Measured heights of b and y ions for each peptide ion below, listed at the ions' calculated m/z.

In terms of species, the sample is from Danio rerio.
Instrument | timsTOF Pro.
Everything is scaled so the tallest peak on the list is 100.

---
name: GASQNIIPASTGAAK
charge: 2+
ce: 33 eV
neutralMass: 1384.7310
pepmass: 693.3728
mzs: [216.0979, 218.1499, 289.1870, 344.1565, 346.2085, 447.2562, 458.1994, 534.2882, 571.2834, 605.3253, 684.3675, 702.3781, 781.4203, 815.4622, 852.4574, 928.5462, 939.4894, 1042.5891, 1097.5586, 1168.5957, 1170.6477, 1239.6328, 1257.6797]
intensities: [1, 1, 2, 3, 4, 3, 6, 4, 16, 3, 14, 100, 1, 46, 1, 6, 1, 5, 1, 1, 1, 1, 1]
ion: ["b3", "y2", "y3", "b4", "y4", "y5", "b5", "y6", "b6", "y7", "b7", "y8", "b8", "y9", "b9", "y10", "b10", "y11", "b12", "b13", "y12", "b14", "y13"]

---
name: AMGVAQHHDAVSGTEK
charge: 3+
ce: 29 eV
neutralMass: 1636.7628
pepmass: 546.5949
mzs: [203.0849, 260.1064, 276.1554, 359.1747, 377.2031, 416.6978, 434.2245, 472.2276, 474.2112, 509.7298, 521.2566, 540.7571, 559.2640, 604.7864, 620.3250, 631.2908, 640.3049, 681.8146, 689.8391, 691.3621, 718.3499, 746.3359, 783.8701, 806.3890, 943.4479, 947.4152, 1080.5068, 1208.5654]
intensities: [4, 19, 19, 19, 38, 17, 17, 34, 32, 22, 25, 63, 12, 21, 31, 19, 100, 8, 13, 36, 75, 16, 25, 27, 27, 4, 7, 15]
ion: ["b2", "b3", "y2", "b4", "y3", "b8²⁺", "y4", "y9²⁺", "b9²⁺", "b10²⁺", "y5", "y10²⁺", "b11²⁺", "y11²⁺", "y6", "b13²⁺", "y12²⁺", "b14²⁺", "y13²⁺", "y7", "y14²⁺", "b15²⁺", "y15²⁺", "y8", "y9", "b9", "y10", "y11"]

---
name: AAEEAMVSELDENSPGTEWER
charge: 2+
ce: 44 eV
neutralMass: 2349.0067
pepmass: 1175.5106
mzs: [304.1616, 401.1667, 472.2038, 490.2408, 603.2443, 619.2834, 702.3127, 720.3311, 777.3526, 789.3447, 874.4053, 918.3873, 961.4374, 1031.4714, 1075.4803, 1146.4983, 1204.5229, 1275.5409, 1319.5498, 1389.5839, 1432.6339, 1476.6158]
intensities: [45, 54, 61, 80, 79, 41, 80, 34, 31, 9, 100, 60, 9, 11, 19, 10, 11, 10, 14, 22, 21, 26]
ion: ["y2", "b4", "b5", "y3", "b6", "y4", "b7", "y5", "y6", "b8", "y7", "b9", "y8", "b10", "y9", "b11", "y10", "b12", "y11", "b13", "y12", "b14"]

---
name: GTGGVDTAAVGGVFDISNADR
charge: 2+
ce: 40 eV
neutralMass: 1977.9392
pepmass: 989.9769
mzs: [290.1459, 361.1830, 372.1878, 475.2259, 487.2147, 562.2579, 588.2624, 659.2995, 675.3420, 730.3366, 790.3690, 829.4050, 886.4265, 937.4374, 943.4479, 1036.5059, 1042.5164, 1093.5272, 1150.5487, 1189.5848, 1249.6172, 1304.6117, 1320.6543, 1417.6958]
intensities: [66, 55, 60, 46, 18, 63, 96, 100, 16, 97, 70, 94, 18, 78, 43, 15, 67, 39, 63, 13, 16, 15, 51, 16]
ion: ["y2", "y3", "b5", "y4", "b6", "y5", "b7", "b8", "y6", "b9", "y7", "b10", "b11", "y8", "b12", "y9", "b13", "y10", "y11", "b14", "y12", "b15", "y13", "b16"]

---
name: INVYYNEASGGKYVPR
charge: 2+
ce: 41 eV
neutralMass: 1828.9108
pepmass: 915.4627
mzs: [228.1343, 272.1717, 327.2027, 371.2401, 490.2660, 534.3035, 653.3293, 662.3984, 719.4199, 767.3723, 776.4413, 863.4734, 896.4149, 934.5105, 1054.4840, 1063.5531, 1177.5961, 1503.7227]
intensities: [48, 62, 100, 43, 31, 32, 30, 56, 41, 29, 43, 39, 8, 30, 18, 37, 17, 60]
ion: ["b2", "y2", "b3", "y3", "b4", "y4", "b5", "y5", "y6", "b6", "y7", "y8", "b7", "y9", "b9", "y10", "y11", "y13"]

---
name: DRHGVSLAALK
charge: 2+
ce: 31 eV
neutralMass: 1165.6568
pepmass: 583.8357
mzs: [260.1969, 331.2340, 402.2711, 466.2157, 565.2841, 602.3872, 652.3162, 758.4771, 765.4002, 836.4373, 895.5359, 907.4744, 1020.5585]
intensities: [89, 53, 41, 34, 100, 46, 45, 39, 26, 59, 43, 55, 47]
ion: ["y2", "y3", "y4", "b4", "b5", "y6", "b6", "y8", "b7", "b8", "y9", "b9", "b10"]

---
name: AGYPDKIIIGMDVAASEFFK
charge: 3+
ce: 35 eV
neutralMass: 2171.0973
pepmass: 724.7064
mzs: [441.2496, 570.2922, 601.2816, 632.3038, 637.8261, 657.3243, 657.8235, 687.3603, 728.3614, 745.3879, 799.3985, 834.9551, 858.4720, 898.4669, 971.5560, 1013.4938, 1013.5032, 1028.5775, 1144.5343, 1201.5558, 1274.6449, 1314.6399]
intensities: [43, 98, 17, 14, 78, 58, 54, 62, 100, 65, 40, 54, 52, 42, 69, 51, 63, 32, 51, 17, 15, 77]
ion: ["y3", "y4", "y11²⁺", "b6", "b12²⁺", "y5", "y12²⁺", "b13²⁺", "y6", "b7", "y7", "y15²⁺", "b8", "y8", "b9", "y9", "b19²⁺", "b10", "y10", "y11", "b12", "y12"]

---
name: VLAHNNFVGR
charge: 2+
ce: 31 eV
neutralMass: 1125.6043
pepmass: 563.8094
mzs: [213.1598, 284.1969, 331.2088, 421.2558, 478.2773, 535.2987, 592.3202, 649.3416, 706.3631, 796.4100, 843.4220, 895.4785, 914.4591, 1027.5432]
intensities: [3, 12, 12, 11, 19, 8, 30, 14, 100, 8, 34, 9, 38, 4]
ion: ["b2", "b3", "y3", "b4", "y4", "b5", "y5", "b6", "y6", "b7", "y7", "b8", "y8", "y9"]

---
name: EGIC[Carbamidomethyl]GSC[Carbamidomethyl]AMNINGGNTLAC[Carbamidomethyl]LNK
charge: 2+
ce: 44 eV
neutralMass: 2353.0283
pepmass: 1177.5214
mzs: [187.0713, 261.1557, 300.1554, 374.2398, 460.1860, 517.2075, 534.2704, 604.2396, 605.3076, 718.3916, 764.2702, 819.4393, 835.3073, 933.4822, 966.3478, 1047.5251, 1080.3907, 1161.5681, 1193.4747, 1388.6951]
intensities: [36, 86, 33, 32, 34, 70, 45, 12, 100, 47, 12, 30, 14, 25, 42, 12, 29, 12, 12, 78]
ion: ["b2", "y2", "b3", "y3", "b4", "b5", "y4", "b6", "y5", "y6", "b7", "y7", "b8", "y8", "b9", "y10", "b10", "y11", "b11", "y13"]

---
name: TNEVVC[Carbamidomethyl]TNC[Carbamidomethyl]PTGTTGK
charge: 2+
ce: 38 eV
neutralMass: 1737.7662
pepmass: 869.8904
mzs: [204.1343, 216.0979, 305.1819, 345.1405, 406.2296, 444.2089, 463.2511, 543.2773, 564.2988, 661.3516, 703.3079, 804.3557, 821.3822, 918.3986, 935.4251, 1036.4728, 1078.4292, 1196.5034, 1276.5297, 1295.5719, 1394.6403]
intensities: [26, 10, 20, 100, 20, 92, 23, 37, 4, 22, 9, 7, 17, 12, 15, 28, 3, 15, 5, 7, 8]
ion: ["y2", "b2", "y3", "b3", "y4", "b4", "y5", "b5", "y6", "y7", "b6", "b7", "y8", "b8", "y9", "y10", "b9", "y11", "b11", "y12", "y13"]